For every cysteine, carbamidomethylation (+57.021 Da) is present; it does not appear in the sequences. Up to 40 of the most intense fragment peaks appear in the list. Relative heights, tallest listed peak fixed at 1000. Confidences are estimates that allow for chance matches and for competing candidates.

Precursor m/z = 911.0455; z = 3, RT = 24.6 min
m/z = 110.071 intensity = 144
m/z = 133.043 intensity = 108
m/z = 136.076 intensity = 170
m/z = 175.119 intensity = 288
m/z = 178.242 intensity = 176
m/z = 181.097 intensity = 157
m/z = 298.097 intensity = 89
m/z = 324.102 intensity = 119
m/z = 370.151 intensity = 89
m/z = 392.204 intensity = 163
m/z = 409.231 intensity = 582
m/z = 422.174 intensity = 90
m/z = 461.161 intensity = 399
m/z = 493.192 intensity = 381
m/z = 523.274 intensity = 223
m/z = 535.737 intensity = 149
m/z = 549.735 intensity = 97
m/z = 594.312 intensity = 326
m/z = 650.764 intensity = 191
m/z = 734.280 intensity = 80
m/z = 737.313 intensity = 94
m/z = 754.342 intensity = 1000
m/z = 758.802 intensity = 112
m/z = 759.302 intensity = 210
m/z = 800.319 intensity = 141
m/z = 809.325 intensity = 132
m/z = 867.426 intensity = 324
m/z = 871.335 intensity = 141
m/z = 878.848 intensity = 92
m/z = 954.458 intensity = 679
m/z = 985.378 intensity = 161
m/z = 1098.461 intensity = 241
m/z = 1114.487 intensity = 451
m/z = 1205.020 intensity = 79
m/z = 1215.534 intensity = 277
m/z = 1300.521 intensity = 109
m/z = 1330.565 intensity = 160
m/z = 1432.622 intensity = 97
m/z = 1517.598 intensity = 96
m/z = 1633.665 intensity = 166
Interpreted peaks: 754.342 = y6, 954.458 = y8, 409.231 = y3, 1114.487 = y9, 461.161 = b3, 493.192 = b7++, 594.312 = y5, 867.426 = y7, 175.119 = y1, 1215.534 = y10, 1098.461 = b8, 523.274 = y4, 650.764 = b10++, 136.076 = immonium Y, 1633.665 = y14, 392.204 = y3-NH3, 985.378 = b7, 1330.565 = y11, 110.071 = immonium H, 871.335 = b6, 800.319 = b13-H2O++, 809.325 = b13++, 324.102 = b2, 758.802 = b12++, 1300.521 = b10, 133.043 = immonium C(cam), 549.735 = b8++, 737.313 = y6-NH3, 298.097 = internal CH, 734.280 = b5
Assignment: YCHICHNISDTDTCSICANPHR (confident, 99%)
Bonds covered: 17 of 21
Protein's organism: Prevotella intermedia
Order taken from the database: Y1-C2, I4-C5, S9-D10, P20-H21

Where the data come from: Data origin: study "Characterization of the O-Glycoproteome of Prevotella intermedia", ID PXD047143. In terms of species, the sample is from Prevotella intermedia ATCC 25611 = DSM 20706. Sample details: strain: ATCC 25611. Digestion was done with trypsin. Instrument: Orbitrap Fusion Lumos, HCD.